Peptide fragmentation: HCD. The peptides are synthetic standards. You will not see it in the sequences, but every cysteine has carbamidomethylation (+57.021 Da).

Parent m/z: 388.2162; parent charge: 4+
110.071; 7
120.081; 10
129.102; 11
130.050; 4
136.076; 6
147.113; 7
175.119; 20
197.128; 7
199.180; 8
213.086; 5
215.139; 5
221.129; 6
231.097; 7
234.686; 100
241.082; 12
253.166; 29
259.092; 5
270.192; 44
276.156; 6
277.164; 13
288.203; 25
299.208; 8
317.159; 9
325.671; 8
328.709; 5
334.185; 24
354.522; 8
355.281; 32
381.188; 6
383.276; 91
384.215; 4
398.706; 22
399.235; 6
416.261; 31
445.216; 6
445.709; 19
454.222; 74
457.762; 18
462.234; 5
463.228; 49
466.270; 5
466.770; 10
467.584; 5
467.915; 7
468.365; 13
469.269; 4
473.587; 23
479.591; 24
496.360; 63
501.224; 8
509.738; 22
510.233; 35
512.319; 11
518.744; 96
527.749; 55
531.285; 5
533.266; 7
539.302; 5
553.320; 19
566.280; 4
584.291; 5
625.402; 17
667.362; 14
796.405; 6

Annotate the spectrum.
y(1)+ +R 175.12, y(2)+ +L 288.20, y(3)+ +Q 416.26, y(4)+ +H 553.32, y(4)++ 277.16, y(5)+ +N 667.36, y(5)++ 334.19, y(6)+ +E 796.41, y(6)++ 398.71, y(7)++ +E 463.23, y(8)++ +E 527.75, y(9)++ +L 584.29, y(11)+++ +RL 479.59, b(2)+ +LR 270.19, b(3)+ +L 383.28, b(4)+ +L 496.36, b(5)+ +E 625.40, y(3)-NH3+ 399.24, y(5)-NH3++ 325.67, y(7)-H2O++ 454.22, y(8)-H2O++ 518.74, b(2)-NH3+ 253.17, a(3)+ 355.28, a(4)+ 468.37, int. EE-CO 231.10, int. EE-H2O 241.08, int. EE 259.09, int. RLLE 512.32, imm(H) 110.07

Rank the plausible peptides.
LRLLEEENHQLR
How sure: almost certain

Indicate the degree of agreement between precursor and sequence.
With a calculated m/z of 388.2166, the error comes to -1.0 ppm.

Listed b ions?
b2, b3, b4 and b5.

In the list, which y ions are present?
y1, y2, y3, y4, y5, y6, y7, y8, y9 and y11.